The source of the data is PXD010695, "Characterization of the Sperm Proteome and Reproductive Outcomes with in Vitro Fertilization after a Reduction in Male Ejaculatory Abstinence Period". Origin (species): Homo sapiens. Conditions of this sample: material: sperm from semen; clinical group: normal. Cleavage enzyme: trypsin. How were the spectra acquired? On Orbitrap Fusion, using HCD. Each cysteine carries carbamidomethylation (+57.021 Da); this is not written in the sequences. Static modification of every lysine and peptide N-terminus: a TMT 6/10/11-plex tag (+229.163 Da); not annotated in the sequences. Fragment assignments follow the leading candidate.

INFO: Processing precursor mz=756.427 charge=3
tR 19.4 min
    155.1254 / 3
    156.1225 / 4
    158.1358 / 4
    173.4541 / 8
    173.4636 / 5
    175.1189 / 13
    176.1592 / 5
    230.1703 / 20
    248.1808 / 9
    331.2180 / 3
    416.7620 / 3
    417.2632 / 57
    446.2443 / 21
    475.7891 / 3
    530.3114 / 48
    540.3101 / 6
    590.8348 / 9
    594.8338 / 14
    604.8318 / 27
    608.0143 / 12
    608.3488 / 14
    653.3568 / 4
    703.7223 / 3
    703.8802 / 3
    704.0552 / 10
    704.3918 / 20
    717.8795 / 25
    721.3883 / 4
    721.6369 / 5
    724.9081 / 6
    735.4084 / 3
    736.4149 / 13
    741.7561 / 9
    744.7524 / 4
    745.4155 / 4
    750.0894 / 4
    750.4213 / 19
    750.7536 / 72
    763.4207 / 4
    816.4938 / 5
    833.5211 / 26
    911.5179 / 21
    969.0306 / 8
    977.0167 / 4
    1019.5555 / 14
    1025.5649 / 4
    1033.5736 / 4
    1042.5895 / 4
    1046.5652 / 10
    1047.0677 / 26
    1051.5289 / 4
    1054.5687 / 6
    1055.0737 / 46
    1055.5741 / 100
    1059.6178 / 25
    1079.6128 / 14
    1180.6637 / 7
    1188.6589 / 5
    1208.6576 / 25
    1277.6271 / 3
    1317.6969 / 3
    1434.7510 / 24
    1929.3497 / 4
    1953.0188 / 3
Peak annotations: y(1) +R at 175.1189; y(5) at 833.5211; y(5)^2 at 417.2632; y(7) +PE at 1059.6178; y(7)^2 at 530.3114; y(8) +E at 1188.6589; y(8)^2 at 594.8338; y(9) +E at 1317.6969; y(11)^2 +FK at 911.5179; y(11)^3 at 608.0143; y(12)^2 +D at 969.0306; b(1) +T at 331.2180; b(2) +D at 446.2443; b(4)^2 +FK at 475.7891; b(5) +E at 1079.6128; b(5)^2 at 540.3101; b(6) +E at 1208.6576; b(6)^2 at 604.8318; b(7)^2 +P at 653.3568; b(8) +E at 1434.7510; b(8)^2 at 717.8795; y(5)-NH3 at 816.4938; y(7)-NH3 at 1042.5895; a(6) at 1180.6637; parent-H2O^3 at 750.4213; parent-NH3^3 at 750.7536; internal-FKEE at 763.4207; intact tag at 230.1703; y(11)^3 13C at 608.3488
Proposed peptide: TDFKEEPEPGFKR
Probability correct: 0.99
Formula: C95[13C]12H166N21[15N]3O29
Monoisotopic mass: 2266.2566 Da
Explained intensity: 59%
Bond coverage: 8 of 12
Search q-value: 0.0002
Protein match: Glutamine--tRNA ligase (QARS1, P47897)
Protein positions: 617-629
Taxon: Homo sapiens
Precursor neutral mass: 2266.259 Da